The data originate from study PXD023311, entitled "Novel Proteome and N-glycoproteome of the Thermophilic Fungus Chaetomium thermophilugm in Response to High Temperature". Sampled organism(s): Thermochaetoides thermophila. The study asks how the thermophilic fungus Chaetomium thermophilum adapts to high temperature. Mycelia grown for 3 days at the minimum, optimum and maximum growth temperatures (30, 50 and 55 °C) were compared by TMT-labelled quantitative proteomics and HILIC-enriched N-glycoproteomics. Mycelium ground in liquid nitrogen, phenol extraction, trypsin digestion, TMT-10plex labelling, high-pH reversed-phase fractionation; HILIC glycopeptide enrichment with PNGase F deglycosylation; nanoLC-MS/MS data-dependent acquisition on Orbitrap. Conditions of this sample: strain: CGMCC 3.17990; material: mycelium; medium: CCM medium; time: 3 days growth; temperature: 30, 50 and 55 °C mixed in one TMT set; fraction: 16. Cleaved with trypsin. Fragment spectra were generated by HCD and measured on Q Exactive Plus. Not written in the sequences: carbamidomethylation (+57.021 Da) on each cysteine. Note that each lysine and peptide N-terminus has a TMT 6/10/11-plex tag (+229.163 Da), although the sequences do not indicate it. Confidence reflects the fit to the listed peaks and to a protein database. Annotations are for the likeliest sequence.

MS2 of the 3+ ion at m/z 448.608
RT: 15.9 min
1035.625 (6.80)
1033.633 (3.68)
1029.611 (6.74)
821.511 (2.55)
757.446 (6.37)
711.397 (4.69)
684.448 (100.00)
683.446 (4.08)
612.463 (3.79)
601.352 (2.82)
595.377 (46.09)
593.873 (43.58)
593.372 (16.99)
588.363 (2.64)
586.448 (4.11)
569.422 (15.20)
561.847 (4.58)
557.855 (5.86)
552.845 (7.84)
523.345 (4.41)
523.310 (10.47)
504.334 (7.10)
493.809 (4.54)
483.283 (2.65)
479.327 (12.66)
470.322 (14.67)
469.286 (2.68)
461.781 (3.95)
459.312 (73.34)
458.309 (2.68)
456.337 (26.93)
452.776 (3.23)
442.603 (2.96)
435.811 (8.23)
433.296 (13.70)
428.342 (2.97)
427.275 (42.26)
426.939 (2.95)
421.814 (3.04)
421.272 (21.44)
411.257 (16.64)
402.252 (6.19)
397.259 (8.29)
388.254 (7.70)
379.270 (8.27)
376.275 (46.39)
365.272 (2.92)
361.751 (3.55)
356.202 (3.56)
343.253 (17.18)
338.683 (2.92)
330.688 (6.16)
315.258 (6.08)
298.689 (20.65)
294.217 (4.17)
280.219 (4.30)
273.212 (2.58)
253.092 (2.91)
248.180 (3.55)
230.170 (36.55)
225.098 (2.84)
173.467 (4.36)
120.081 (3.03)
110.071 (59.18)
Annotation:
376.275  y1
523.310  y2
330.688  y3(2+)
343.253  b1
456.337  b2
569.422  b3
684.448  b4
821.511  b5
411.257  b5(2+)
459.312  y2-CH4SO
298.689  y3-CH4SO(2+)
711.397  y4-CH4SO
402.252  b5-H2O(2+)
315.258  a1
428.342  a2
427.275  p-CH4SO(3+)
442.603  p-H2O(3+)
110.071  immonium H
230.170  tag ion
Likeliest peptide: IILDHM[Oxidation]K
Estimated confidence: 0.99
Modifications: oxidation on M6 | Bond coverage: 6 of 6 | Protein match: Cytochrome c oxidase-like protein (CTHT_0014210, G0S1N2) | Residues: 271-277 | Organism: Chaetomium thermophilum | Precursor neutral mass: 1342.802 Da | Residues the ladder does not order: none